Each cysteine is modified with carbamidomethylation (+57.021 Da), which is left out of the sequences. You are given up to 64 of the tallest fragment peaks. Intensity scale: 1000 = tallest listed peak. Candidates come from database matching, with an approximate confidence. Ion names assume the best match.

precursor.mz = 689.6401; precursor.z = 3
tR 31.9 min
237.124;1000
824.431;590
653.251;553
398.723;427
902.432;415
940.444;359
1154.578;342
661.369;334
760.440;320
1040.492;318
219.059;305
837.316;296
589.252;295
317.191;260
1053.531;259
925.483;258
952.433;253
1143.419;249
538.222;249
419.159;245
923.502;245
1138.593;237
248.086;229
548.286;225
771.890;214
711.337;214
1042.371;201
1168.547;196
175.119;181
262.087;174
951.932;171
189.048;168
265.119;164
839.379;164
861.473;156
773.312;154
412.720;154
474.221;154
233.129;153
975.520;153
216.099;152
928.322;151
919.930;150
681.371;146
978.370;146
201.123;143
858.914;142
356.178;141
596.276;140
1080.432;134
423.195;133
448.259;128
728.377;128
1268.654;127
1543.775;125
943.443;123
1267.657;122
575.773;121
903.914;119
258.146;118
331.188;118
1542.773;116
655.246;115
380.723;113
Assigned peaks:
175.119	y1
356.178	y5++
412.720	y6++
548.286	y4
824.431	y6
923.502	y7
Proposed peptides:
1. SMQEFYEDNVLYMEIR [90%]
Modified residues: none; Precursor error: -6.8 ppm; Source protein: Adenosine deaminase 2 (ADA2, Q9NZK5); Position in protein: 231-246; Species: Homo sapiens; Stretches of unproven order: S1-N9, M13-I15

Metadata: Species of origin: Homo sapiens. Sample details: strain: HEK-293T; material: cells; genotype: Flag empty vector; treatment: anti-Flag immunoprecipitation; time: 48 h after transfection; extract: Flag M2-agarose pull-down, SDS-PAGE. Proteins were digested with trypsin. Measured on Orbitrap Fusion Lumos (HCD).